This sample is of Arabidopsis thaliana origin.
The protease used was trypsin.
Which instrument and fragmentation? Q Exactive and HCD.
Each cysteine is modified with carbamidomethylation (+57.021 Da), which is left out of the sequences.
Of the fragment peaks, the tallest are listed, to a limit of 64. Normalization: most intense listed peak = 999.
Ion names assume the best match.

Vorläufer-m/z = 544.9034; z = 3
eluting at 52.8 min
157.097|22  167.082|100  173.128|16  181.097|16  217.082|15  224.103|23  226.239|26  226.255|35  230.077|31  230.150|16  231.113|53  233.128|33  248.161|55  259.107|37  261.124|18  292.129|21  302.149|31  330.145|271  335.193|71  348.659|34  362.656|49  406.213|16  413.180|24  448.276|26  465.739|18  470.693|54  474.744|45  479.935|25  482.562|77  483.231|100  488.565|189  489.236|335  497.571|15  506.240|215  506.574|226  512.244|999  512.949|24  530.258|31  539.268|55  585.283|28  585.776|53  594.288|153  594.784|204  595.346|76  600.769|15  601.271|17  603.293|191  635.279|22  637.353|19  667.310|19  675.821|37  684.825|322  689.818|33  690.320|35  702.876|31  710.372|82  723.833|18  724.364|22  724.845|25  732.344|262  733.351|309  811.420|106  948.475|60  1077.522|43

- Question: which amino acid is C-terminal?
  K (lysine).

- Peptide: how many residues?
  Length: 13 residues.

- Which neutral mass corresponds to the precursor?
  Computed: 1631.688 Da. Method: (m/z − 1.00728) × 3.

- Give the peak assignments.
  y2 = 248.161, y3 = 335.193, y4 = 448.276, y5 = 595.346, y6 = 710.372, y7 = 811.420, y7^2 = 406.213, y8 = 948.475, y8^2 = 474.744, y9 = 1077.522, y9^2 = 539.268, y10^2 = 603.293, y11^2 = 684.825, y12^2 = 733.351, y12^3 = 489.236, y2-H2O = 230.150, y8-H2O^2 = 465.739, y9-H2O^2 = 530.258, y10-H2O^2 = 594.288, y10-NH3^2 = 594.784, y11-H2O^2 = 675.821, y12-NH3^2 = 724.845, b2-H3PO4 = 167.082, b3-H3PO4 = 330.145, b6-H3PO4^2 = 362.656, b7-H3PO4^2 = 413.180, b8-H3PO4^2 = 470.693, b10-H3PO4^2 = 600.769, prec-H3PO4^3 = 512.244, internal TD = 217.082, internal PY-CO = 233.128, internal PY = 261.124, internal YQ = 292.129, b10-H3PO4^2+i = 601.271

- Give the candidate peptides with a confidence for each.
  S[Phospho]PYQEHTDFLSTK
Chance of being right: 99%
Not ruled out: nothing close